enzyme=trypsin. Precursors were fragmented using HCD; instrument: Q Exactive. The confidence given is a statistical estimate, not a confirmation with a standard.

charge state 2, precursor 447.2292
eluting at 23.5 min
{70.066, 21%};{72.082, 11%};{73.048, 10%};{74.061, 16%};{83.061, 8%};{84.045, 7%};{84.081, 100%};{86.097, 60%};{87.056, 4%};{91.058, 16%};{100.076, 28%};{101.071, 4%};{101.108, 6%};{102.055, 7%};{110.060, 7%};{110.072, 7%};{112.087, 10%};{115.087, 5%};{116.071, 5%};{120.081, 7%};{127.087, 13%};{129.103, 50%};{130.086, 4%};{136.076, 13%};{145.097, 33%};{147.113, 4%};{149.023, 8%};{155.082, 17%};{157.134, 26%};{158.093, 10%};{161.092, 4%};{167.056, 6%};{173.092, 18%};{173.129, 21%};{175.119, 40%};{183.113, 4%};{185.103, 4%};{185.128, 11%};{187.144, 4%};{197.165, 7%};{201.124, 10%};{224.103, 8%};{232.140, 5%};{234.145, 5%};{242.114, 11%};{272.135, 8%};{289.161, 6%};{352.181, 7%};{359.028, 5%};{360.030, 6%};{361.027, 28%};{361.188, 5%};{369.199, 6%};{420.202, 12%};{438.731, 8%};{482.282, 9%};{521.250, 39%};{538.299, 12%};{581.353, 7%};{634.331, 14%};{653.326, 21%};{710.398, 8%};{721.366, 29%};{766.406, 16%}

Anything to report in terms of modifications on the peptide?
Nope.

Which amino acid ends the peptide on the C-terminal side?
Arginine, written R.

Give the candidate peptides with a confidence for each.
ATSLTMNR (0.99)

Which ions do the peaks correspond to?
175.119 y1+; 289.161 y2+; 420.202 y3+; 521.250 y4+; 634.331 y5+; 721.366 y6+; 361.188 y6++; 173.092 b2+; 158.093 y1-NH3+; 272.135 y2-NH3+; 352.181 y6-H2O++; 155.082 b2-H2O+; 242.114 b3-H2O+; 145.097 a2+; 74.061 T immonium; 86.097 L/I immonium; 87.056 N immonium; 112.087 R-NH3 immonium

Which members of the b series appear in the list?
b2.

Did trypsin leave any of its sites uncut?
Count: 0.

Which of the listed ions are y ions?
y1, y2, y3, y4, y5 and y6.